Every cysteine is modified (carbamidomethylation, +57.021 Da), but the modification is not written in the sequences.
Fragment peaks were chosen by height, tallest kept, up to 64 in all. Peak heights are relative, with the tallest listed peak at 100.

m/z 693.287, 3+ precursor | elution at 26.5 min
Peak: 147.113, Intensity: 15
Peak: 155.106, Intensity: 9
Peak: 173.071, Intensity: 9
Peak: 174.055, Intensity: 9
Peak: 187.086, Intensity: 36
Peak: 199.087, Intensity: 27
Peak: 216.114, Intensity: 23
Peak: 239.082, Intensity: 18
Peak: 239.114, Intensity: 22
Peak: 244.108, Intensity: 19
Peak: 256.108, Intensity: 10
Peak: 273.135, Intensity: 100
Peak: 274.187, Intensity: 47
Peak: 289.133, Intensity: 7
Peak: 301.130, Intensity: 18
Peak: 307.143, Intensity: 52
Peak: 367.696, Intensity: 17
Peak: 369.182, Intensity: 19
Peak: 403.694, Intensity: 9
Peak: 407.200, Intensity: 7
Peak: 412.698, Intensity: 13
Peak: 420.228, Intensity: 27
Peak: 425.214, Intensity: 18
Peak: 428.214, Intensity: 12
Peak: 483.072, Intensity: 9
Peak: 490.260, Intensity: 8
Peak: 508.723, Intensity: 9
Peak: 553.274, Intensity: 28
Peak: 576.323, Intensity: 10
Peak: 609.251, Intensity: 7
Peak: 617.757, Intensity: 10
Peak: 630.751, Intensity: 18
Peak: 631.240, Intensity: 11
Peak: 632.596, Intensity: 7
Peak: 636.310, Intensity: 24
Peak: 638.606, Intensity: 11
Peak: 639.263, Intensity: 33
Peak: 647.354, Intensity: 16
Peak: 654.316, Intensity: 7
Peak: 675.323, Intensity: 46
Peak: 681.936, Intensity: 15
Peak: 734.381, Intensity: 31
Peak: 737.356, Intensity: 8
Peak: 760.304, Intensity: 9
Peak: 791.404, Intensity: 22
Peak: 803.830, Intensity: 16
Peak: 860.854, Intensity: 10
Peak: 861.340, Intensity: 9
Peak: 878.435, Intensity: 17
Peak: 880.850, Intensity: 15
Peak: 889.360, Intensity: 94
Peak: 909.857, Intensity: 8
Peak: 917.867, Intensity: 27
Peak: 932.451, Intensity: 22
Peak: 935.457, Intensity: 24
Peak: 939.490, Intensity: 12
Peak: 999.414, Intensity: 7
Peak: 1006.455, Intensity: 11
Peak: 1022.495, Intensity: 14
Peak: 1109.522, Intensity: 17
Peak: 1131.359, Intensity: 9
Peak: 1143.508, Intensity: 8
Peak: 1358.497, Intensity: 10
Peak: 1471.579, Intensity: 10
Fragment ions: no ion series assigned
Putative IDs: unidentified

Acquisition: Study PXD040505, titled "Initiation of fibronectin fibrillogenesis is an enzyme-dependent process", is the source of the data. The specimen is from Homo sapiens. The proteins underwent trypsin digestion. Spectra were acquired by HCD fragmentation.